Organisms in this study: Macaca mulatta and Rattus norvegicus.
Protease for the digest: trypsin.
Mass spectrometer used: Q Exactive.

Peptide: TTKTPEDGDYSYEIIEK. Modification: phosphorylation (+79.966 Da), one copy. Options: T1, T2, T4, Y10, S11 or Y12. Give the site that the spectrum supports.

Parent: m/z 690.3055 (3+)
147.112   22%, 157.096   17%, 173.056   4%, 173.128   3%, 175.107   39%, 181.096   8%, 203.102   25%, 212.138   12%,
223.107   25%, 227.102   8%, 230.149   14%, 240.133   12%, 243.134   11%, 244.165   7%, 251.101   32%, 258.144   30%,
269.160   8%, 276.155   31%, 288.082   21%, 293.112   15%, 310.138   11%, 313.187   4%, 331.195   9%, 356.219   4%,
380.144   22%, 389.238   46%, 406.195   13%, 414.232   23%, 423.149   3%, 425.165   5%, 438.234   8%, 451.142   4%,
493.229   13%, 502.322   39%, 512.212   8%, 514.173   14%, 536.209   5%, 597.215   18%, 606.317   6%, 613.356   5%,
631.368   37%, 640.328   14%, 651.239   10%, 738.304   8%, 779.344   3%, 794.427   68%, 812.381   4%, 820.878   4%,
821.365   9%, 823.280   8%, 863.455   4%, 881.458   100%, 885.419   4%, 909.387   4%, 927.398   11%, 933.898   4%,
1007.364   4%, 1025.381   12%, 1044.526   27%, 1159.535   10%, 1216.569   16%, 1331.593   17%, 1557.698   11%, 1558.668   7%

With the modification on T4 there is a fit to b2 at 203.102, b3 at 331.195 and y15(2+) at 933.898; with it on T2 there is not. Putting the modification on T4 matches b2 at 203.102, b3 at 331.195 and y15(2+) at 933.898; putting it on T1 does not. Ion(s) y8 at 1044.526, y10 at 1216.569 and y11 at 1331.593: match for T4, no match for Y10. The answer is T4, corresponding to TTKT(+79.97)PEDGDYSYEIIEK.

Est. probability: 99%
Peaks accounted for: 147.112 (y1), 157.096 (b3-H2O(2+)), 173.056 (internal DG), 175.107 (a2), 203.102 (b2), 212.138 (internal TK-H2O), 223.107 (internal YS-CO), 227.102 (internal PE), 230.149 (internal TK), 243.134 (internal EI), 251.101 (internal YS), 258.144 (y2-H2O), 276.155 (y2), 288.082 (internal DGD), 293.112 (internal YE), 313.187 (b3-H2O), 331.195 (b3), 356.219 (internal EII), 380.144 (internal SYE), 389.238 (y3), 406.195 (internal YEI), 414.232 (b4-H3PO4), 423.149 (internal GDYS), 451.142 (internal DGDY), 493.229 (internal SYEI), 502.322 (y4), 512.212 (b4), 514.173 (internal PEDGD), 536.209 (internal KT(+79.97)PE), 613.356 (y5-H2O), 631.368 (y5), 640.328 (b6-H3PO4), 738.304 (b6), 779.344 (y13(2+)), 794.427 (y6), 812.381 (b8-H3PO4), 863.455 (y7-H2O), 881.458 (y7), 927.398 (b9-H3PO4), 933.898 (y15(2+)), 1007.364 (b9-H2O), 1025.381 (b9), 1044.526 (y8), 1216.569 (y10), 1331.593 (y11), 1557.698 (y13)